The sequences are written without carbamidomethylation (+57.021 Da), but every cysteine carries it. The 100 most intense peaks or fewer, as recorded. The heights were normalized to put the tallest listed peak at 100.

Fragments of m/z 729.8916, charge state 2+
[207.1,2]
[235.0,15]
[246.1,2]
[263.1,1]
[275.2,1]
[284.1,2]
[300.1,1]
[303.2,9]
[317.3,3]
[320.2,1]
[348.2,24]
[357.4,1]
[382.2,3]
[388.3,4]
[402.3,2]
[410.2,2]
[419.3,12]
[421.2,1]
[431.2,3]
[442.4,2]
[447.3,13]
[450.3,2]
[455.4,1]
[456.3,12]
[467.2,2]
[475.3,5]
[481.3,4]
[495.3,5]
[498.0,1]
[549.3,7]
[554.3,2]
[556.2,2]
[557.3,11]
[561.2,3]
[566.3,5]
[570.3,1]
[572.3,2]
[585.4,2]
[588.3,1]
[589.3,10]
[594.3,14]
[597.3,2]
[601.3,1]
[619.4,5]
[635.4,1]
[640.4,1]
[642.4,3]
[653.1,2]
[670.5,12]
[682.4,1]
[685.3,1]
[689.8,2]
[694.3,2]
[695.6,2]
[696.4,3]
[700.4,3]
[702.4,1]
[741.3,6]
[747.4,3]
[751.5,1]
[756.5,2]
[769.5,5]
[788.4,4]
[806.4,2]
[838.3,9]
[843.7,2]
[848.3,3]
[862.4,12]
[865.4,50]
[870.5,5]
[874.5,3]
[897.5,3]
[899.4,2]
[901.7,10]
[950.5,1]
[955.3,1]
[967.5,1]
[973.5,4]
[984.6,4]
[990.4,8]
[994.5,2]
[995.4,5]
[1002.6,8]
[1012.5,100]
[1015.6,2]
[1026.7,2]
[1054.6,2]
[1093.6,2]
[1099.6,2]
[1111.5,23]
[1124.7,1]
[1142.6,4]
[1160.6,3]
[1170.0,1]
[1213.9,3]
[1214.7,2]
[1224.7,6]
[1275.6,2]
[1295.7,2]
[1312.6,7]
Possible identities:
#1 YALVFFENSAAVK [0.99]
PTMs: none
Error: +9.0 ppm
Bond coverage: 11 of 12
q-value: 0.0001
Species: Leishmania donovani
Observed mass: 1457.769 Da
Fragment ions:
| m/z | ion |
|---|---|
| 235.0 | b2 |
| 246.1 | y2 |
| 317.3 | y3 |
| 348.2 | b3 |
| 388.3 | y4 |
| 419.3 | a4 |
| 447.3 | b4 |
| 475.3 | y5 |
| 566.3 | a5 |
| 589.3 | y6 |
| 594.3 | b5 |
| 700.4 | y7-H2O |
| 741.3 | b6 |
| 848.3 | y8-NH3 |
| 865.4 | y8 |
| 870.5 | b7 |
| 984.6 | b8 |
| 994.5 | y9-H2O |
| 995.4 | y9-NH3 |
| 1012.5 | y9 |
| 1093.6 | y10-H2O |
| 1111.5 | y10 |
| 1142.6 | b10 |
| 1224.7 | y11 |
| 1312.6 | b12 |

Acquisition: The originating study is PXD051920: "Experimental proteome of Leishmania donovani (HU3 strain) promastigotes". This one is from Leishmania donovani. Recorded for this sample: strain: HU3; material: promastigote cells; time: mid-logarithmic growth phase; medium: RPMI with 10% fetal bovine serum and hemin. Protein digestion was performed with trypsin. The measurements were made on LTQ Orbitrap Velos. Fragment tolerance: 0.5 m/z.